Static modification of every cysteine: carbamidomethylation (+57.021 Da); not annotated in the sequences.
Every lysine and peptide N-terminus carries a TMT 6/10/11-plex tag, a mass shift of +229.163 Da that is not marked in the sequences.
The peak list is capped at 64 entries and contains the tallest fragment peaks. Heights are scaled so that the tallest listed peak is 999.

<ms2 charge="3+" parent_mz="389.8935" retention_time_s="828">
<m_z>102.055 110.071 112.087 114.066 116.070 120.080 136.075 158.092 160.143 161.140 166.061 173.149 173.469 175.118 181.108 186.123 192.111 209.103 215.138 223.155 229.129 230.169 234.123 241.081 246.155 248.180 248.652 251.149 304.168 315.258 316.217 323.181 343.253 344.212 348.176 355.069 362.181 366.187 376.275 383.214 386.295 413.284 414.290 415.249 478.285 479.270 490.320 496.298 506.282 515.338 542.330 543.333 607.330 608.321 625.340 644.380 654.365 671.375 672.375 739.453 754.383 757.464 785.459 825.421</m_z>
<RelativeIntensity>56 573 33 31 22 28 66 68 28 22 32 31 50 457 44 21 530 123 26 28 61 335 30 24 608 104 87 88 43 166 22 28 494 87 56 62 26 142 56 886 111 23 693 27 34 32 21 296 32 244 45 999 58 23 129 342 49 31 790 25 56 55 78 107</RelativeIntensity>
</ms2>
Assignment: LAEELHAR
Probability correct: 99%
Alternative assignments: none in contention
Modifications: only the fixed ones
Calculated mass: 1166.6611 Da
Error: -2.0 ppm
Intensity explained: 89%
Bonds covered: 7 of 7
Protein: Mannose-6-phosphate isomerase (CTHT_0040500, G0SA00)
Assigned peaks: y1 (175.12), y2 (246.16), y3 (383.21), y3^2 (192.11), y4 (496.30), y4^2 (248.65), y5 (625.34), y6 (754.38), y7 (825.42), b1 (343.25), b2 (414.29), b3 (543.33), b4 (672.38), b5 (785.46), y1-17 (158.09), y2-17 (229.13), y3-17 (366.19), y4-18 (478.29), y4-17 (479.27), y5-18 (607.33), y5-18^2 (304.17), b4-18 (654.37), a1 (315.26), a2 (386.30), a3 (515.34), a4 (644.38), a5 (757.46), int HA-28 (181.11), int HA (209.10), int LH-28 (223.16), int LH (251.15), E immonium (102.06), H immonium (110.07), R-17 immonium (112.09), intact tag (230.17)

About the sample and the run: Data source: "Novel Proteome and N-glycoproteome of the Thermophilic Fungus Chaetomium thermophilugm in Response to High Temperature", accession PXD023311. Species of origin: Thermochaetoides thermophila. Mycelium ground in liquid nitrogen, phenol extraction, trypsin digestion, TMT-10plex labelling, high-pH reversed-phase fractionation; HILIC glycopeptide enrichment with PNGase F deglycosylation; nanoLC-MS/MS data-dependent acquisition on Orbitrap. Cleavage enzyme: trypsin. Peptides were fragmented with HCD and the spectra were recorded on Q Exactive Plus.